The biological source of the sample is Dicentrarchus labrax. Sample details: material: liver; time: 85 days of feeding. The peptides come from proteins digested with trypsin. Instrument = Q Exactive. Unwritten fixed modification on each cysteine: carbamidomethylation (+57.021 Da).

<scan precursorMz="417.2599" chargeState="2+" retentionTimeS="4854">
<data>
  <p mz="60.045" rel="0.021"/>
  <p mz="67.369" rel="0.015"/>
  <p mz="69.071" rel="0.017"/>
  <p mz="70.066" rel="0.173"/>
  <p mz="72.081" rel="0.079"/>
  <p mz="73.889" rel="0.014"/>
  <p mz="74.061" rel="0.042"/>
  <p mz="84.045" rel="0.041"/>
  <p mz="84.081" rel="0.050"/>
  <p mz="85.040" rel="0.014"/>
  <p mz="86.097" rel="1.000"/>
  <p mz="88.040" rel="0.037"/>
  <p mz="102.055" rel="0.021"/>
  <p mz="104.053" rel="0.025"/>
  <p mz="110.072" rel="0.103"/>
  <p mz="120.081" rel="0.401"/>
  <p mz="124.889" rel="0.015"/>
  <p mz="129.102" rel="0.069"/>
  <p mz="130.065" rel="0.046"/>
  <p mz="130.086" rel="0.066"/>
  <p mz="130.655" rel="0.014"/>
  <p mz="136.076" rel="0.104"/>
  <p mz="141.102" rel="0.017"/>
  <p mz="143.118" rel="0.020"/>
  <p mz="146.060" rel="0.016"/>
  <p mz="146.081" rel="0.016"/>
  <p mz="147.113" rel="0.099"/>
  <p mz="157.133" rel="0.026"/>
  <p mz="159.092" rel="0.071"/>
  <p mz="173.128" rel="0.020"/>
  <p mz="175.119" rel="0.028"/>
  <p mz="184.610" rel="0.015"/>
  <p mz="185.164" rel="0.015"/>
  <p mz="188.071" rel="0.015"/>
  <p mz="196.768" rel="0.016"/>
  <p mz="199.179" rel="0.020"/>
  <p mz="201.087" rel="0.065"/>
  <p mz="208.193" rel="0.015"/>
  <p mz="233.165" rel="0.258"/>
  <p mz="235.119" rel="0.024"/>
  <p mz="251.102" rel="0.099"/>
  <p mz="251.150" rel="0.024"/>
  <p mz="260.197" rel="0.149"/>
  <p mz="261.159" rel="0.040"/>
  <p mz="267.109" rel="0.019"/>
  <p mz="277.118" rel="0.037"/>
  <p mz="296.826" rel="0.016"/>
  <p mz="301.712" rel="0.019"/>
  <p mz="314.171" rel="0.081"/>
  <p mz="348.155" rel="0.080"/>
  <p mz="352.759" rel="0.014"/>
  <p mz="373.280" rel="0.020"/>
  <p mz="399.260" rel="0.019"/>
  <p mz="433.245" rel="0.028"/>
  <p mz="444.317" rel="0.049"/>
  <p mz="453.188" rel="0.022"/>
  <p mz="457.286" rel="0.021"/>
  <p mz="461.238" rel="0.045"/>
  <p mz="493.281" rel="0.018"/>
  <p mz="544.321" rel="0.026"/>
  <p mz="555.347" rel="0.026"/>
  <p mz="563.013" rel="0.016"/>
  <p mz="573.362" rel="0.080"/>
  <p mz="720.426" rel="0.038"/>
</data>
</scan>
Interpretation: LFEAIIK
Chance of being right: 95%
Next best: none
Mods: none | Elemental formula: C41H68N8O10 | Calculated mass: 832.5058 Da | Bonds covered: 6 of 6 | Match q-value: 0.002 | Residues the ladder does not order: none
Matched peaks: 147.113 y1, 260.197 y2, 373.280 y3, 444.317 y4, 573.362 y5, 720.426 y6, 261.159 b2, 461.238 b4, 129.102 y1-18, 130.086 y1-17, 555.347 y5-18, 233.165 a2, 433.245 a4, 201.087 int(EA), 277.118 int(FE), 314.171 int(EAI), 348.155 int(FEA), 84.045 immonium E-18, 84.081 immonium K-17, 86.097 immonium L/I, 102.055 immonium E, 120.081 immonium F